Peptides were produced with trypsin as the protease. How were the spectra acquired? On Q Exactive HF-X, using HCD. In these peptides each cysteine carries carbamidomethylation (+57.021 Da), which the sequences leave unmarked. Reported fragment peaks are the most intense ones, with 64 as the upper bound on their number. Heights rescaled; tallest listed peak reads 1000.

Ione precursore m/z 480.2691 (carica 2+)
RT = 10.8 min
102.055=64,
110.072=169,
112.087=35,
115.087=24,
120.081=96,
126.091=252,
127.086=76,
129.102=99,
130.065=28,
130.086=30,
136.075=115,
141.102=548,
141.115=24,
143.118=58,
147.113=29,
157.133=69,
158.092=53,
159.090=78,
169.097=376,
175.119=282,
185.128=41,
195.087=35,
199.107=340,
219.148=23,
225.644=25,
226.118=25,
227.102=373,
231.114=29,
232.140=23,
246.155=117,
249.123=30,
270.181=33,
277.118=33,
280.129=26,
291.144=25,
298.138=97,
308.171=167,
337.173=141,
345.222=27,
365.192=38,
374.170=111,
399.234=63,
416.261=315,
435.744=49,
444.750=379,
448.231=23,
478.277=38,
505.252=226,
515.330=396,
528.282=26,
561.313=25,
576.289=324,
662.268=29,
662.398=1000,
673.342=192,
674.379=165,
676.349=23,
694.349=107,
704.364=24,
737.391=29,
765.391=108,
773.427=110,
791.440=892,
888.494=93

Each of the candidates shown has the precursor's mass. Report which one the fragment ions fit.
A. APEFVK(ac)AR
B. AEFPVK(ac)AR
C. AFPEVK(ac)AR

APEFVK(ac)AR, choice A. Ion matches (b and y): 10 for A, 6 for B and 6 for C.

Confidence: very strong
Assigned peaks: {"immonium E": 102.055, "immonium R-NH3": 112.087, "immonium F": 120.081, "immonium K(ac)-NH3": 126.091, "a2+": 141.102, "immonium K(ac)": 143.118, "y1-NH3+": 158.092, "b2+": 169.097, "y1+": 175.119, "internal-PE-CO": 199.107, "internal-PE": 227.102, "y2+": 246.155, "internal-EF-CO": 249.123, "internal-VK(ac)": 270.181, "internal-EF": 277.118, "b3-H2O+": 280.129, "b3+": 298.138, "internal-PEF": 374.170, "y3-NH3+": 399.234, "y3+": 416.261, "y7-H2O++": 435.744, "y7++": 444.750, "y4+": 515.330, "y5+": 662.398, "y6-H2O+": 773.427, "y6+": 791.440, "y7+": 888.494}